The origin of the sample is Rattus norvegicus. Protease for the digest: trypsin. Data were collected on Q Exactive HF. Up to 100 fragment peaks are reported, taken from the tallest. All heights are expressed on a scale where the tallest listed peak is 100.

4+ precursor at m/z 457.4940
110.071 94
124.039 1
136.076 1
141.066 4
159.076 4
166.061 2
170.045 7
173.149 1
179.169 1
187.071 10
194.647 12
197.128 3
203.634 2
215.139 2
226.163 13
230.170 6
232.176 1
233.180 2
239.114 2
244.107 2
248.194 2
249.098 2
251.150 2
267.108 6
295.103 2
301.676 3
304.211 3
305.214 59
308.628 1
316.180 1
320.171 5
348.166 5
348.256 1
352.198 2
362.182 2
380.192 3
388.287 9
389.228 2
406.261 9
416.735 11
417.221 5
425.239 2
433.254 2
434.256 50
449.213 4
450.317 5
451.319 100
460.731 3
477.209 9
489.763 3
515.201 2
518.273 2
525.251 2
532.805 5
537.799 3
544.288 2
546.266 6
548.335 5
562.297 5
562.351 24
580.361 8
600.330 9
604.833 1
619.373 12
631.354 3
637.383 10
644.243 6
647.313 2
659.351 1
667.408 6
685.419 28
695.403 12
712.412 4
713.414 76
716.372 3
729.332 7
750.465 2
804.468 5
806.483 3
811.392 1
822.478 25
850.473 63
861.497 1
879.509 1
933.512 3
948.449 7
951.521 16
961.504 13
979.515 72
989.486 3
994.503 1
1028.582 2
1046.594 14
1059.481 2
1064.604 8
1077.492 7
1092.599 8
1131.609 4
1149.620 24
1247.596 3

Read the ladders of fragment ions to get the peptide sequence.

With m/z 457.4940 and charge 4+, the precursor has a neutral mass of 1825.947 Da.

The y series goes from the C-terminus, and its starting value is water plus a proton (19.018):
y1 451.319: +432.301 = K(+304.21)
y2 580.361: +129.042 = E
y3 637.383: +57.022 = G
y4 750.465: +113.082 = L/I
y5 879.509: +129.044 = E
Taking the last y ion from MH+ leaves 947.45 = an unresolved gap

Starting from a proton (1.007), the b series reads from the N-terminus:
b1 434.256: +433.249 = E with the terminal +304.21
b(n) 811.392: +377.136 = an unresolved gap
b(n) 948.449: +137.057 = H
b(n) 1077.492: +129.043 = E
b(n) 1247.596: +170.104 = a gap that may be A + V, or G + L/I (this step gives no order)
Spacing between the final b ion and MH+ minus water: 561.35 = a gap that may be E + K(+304.21) (this step gives no order)

From these steps alone: (tmtpro)-E(377.136 Da)HELGEK(tmtpro). Mass does not tell L from I, so L stands for either.

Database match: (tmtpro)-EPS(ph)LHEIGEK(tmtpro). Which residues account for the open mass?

377.136 = PS(ph)L (calculated 377.135)
The whole peptide comes to 1825.947 Da, against 1825.947 measured.

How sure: almost certain, 99%
What each peak is:
| m/z | ion |
|---|---|
| 451.319 | y1+ |
| 226.163 | y1++ |
| 580.361 | y2+ |
| 637.383 | y3+ |
| 750.465 | y4+ |
| 879.509 | y5+ |
| 434.256 | b1+ |
| 811.392 | b4+ |
| 948.449 | b5+ |
| 1077.492 | b6+ |
| 1247.596 | b8+ |
| 562.351 | y2-H2O+ |
| 619.373 | y3-H2O+ |
| 861.497 | y5-H2O+ |
| 600.330 | b3-H3PO4+ |
| 713.414 | b4-H3PO4+ |
| 850.473 | b5-H3PO4+ |
| 979.515 | b6-H3PO4+ |
| 1059.481 | b6-H2O+ |
| 1092.599 | b7-H3PO4+ |
| 1149.620 | b8-H3PO4+ |
| 406.261 | a1+ |
| 159.076 | GE-CO internal |
| 187.071 | GE internal |
| 239.114 | HE-CO internal |
| 249.098 | HE-H2O internal |
| 251.150 | LH internal |
| 267.108 | HE internal |
| 362.182 | LHE-H2O internal |
| 380.192 | LHE internal |
| 515.201 | PS(ph)LH internal |
| 644.243 | PS(ph)LHE internal |
| 110.071 | imm(H) |
| 305.214 | tag ion |